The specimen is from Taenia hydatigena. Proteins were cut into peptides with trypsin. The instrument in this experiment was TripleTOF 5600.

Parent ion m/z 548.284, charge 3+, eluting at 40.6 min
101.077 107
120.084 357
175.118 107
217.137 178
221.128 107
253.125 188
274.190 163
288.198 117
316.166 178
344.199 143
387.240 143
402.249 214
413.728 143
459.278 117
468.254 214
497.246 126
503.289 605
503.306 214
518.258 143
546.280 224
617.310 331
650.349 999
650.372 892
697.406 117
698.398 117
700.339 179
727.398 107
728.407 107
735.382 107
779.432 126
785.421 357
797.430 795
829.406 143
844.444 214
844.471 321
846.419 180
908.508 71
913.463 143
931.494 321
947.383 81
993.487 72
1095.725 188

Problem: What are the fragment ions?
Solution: 175.118: y1, 274.190: y2, 402.249: y3, 503.289: y4, 650.372: y5, 797.430: y6, 344.199: b3, 546.280: b5, 617.310: b6, 846.419: b8, 993.487: b9, 779.432: y6-H2O, 700.339: b7-H2O, 829.406: b8-NH3, 316.166: internal PFA

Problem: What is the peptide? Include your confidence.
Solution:
1) VPFAMATQFFTQVR, secure, 98%